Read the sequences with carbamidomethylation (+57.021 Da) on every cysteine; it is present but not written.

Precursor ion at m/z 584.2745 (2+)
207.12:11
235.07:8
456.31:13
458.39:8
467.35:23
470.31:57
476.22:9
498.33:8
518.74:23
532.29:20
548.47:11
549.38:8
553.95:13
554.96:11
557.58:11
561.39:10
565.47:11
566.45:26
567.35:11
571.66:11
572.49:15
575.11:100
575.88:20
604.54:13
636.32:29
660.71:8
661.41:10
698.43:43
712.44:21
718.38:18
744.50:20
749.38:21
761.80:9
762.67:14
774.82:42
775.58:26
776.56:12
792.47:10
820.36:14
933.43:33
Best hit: FSLALCGDER (0.80) or SFSQWREDI (0.05) or something unlisted (0.15)
Measured neutral mass: 1166.534 Da
Identified fragments under the best match: 207.12 is a(2), 235.07 is b(2), 467.35 is y(8)++, 476.22 is y(4), 532.29 is b(5), 575.11 is p-H2O++, 636.32 is y(5), 749.38 is b(7) or y(6), 820.36 is y(7), 933.43 is y(8)

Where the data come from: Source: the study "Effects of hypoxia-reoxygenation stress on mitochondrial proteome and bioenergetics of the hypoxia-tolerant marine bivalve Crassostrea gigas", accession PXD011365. Species sampled: Magallana gigas. Experimental condition: material: gill mitochondria; extract: phosphoprotein-enriched mitochondrial proteins. The protease here was trypsin. MS2 resolution: low (0.5 m/z tolerance).